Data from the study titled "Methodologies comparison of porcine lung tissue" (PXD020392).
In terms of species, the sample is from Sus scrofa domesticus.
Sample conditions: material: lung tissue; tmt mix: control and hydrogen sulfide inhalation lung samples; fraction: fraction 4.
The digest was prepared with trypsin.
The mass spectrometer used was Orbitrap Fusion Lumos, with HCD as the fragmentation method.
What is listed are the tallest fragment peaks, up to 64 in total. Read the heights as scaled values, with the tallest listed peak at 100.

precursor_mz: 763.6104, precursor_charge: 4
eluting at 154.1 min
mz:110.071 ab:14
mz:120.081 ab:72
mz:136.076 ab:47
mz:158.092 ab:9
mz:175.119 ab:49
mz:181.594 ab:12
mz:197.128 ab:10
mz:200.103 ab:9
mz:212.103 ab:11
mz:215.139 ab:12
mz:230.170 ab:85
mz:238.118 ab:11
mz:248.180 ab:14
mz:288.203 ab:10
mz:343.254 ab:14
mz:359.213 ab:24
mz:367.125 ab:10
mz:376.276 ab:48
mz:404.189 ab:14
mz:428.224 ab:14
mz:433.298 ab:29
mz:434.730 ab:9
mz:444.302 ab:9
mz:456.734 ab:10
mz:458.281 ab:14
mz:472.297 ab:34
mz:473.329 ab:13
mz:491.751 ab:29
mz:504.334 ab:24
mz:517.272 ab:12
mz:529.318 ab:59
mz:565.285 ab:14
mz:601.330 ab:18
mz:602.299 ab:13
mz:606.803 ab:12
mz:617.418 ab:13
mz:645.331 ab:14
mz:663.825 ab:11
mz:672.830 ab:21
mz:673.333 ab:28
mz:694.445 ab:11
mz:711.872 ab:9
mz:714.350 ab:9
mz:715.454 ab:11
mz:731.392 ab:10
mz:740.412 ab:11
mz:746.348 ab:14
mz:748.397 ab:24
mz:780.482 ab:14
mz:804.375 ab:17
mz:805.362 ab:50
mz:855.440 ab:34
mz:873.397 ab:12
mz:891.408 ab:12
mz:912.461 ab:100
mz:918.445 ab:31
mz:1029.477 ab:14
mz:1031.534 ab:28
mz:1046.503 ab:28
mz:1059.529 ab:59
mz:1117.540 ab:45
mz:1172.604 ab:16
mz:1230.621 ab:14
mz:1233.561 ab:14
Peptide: [+229.1629]-LDWSHNFTNM[+15.9949]LGYTDAQFTELM[+15.9949]R, 0.90
Explained intensity: 35%
Cleavages seen: 10 of 22
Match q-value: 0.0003
Neutral mass: 3050.412 Da
What each peak is:
- intact tag, 230.170
- imm(F), 120.081
- y1, 175.119
- imm(Y), 136.076
- b6²⁺, 491.751
- b9²⁺ 13C, 673.333
- y6-CH4SO, 748.397
- b9²⁺, 672.830
- y5-CH4SO, 601.330
- b7²⁺, 565.285
- imm(H), 110.071
- b1, 343.254
- b2, 458.281
- b8, 1230.621
- b10²⁺, 746.348
- b8-H2O²⁺, 606.803
- b9-H2O²⁺, 663.825
- b4, 731.392
- b5²⁺, 434.730
- y1-NH3, 158.092